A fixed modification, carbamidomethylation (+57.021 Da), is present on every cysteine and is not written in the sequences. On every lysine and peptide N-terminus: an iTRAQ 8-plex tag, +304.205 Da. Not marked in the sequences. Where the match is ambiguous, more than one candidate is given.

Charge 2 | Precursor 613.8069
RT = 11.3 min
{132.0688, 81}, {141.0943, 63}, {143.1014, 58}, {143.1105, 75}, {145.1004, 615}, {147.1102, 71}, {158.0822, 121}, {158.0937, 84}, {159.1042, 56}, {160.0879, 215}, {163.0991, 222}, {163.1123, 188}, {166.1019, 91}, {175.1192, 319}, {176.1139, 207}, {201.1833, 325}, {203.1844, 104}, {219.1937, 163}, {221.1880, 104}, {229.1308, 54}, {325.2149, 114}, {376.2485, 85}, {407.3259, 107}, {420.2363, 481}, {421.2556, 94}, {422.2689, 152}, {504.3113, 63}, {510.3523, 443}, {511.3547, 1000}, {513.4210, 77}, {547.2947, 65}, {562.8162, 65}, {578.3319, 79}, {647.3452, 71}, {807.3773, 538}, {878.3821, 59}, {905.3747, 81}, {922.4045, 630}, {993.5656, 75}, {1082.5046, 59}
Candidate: N(deam)CTTAQAR
Chance of being right: 55%
Neutral mass: 1225.599 Da
Annotated peaks: 158.09 (y1-NH3); 175.12 (y1); 229.13 (y2-NH3); 420.24 (b1); 647.35 (y6); 807.38 (y7)

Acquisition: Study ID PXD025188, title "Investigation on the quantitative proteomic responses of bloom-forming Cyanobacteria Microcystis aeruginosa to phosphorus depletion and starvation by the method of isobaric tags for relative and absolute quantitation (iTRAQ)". Sample origin: Microcystis aeruginosa. The sample: strain: FACHB-905; material: cells; medium: BG-11 with varied phosphorus; time: 7 days; mixed conditions: phosphorus 5.4 mg/L (2 replicates), 0.054 mg/L (3 replicates), 0 mg/L (3 replicates); fraction: SCX fraction 5. Enzymatic digestion was performed using trypsin. Instrument and fragmentation method: Q Exactive HF, HCD.